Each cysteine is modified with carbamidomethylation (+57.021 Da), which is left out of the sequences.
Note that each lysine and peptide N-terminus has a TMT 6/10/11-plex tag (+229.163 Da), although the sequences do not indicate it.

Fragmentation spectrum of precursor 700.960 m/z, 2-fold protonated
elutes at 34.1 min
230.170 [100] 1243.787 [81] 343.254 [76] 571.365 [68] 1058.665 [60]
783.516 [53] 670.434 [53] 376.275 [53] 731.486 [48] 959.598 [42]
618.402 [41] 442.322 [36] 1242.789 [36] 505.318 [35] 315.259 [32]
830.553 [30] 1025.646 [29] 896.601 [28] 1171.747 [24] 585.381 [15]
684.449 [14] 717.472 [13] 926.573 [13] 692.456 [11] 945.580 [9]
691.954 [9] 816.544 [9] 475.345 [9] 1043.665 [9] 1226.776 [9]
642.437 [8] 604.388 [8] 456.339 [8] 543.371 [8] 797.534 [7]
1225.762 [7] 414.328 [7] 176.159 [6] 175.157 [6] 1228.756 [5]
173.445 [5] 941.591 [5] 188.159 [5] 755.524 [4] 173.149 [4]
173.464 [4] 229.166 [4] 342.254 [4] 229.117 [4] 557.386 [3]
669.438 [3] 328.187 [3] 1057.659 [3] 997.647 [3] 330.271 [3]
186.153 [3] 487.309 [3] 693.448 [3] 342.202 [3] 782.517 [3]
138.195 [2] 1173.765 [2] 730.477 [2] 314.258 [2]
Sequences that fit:
  LVEVLLEK, probability 99%
Modified residues: only the fixed ones | Elemental formula: C60[13C]8H119N11[15N]2O17 | Theoretical neutral mass: 1399.9056 Da | Intensity explained: 71% | Cleavages seen: 7 of 7 | Precursor neutral mass: 1399.905 Da | Residues the ladder does not order: none
Fragment ions:
* 229.117 = internal-VE
* 230.170 = cleaved tag
* 315.259 = a1+
* 328.187 = internal-VEV
* 342.202 = internal-EVL
* 343.254 = b1+
* 376.275 = y1+
* 414.328 = a2+
* 442.322 = b2+
* 487.309 = y2-H2O+
* 505.318 = y2+
* 543.371 = a3+
* 571.365 = b3+
* 618.402 = y3+
* 642.437 = a4+
* 670.434 = b4+
* 691.954 = prec-H2O++
* 692.456 = prec-H2O++ iso1
* 731.486 = y4+
* 755.524 = a5+
* 783.516 = b5+
* 830.553 = y5+
* 896.601 = b6+
* 941.591 = y6-H2O+
* 959.598 = y6+
* 997.647 = a7+
* 1025.646 = b7+
* 1058.665 = y7+

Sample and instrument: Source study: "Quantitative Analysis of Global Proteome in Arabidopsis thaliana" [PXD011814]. The sample material stems from Arabidopsis thaliana. The sample: material: seedling. Digestion was done with trypsin. MS instrument: Q Exactive | fragmentation: HCD.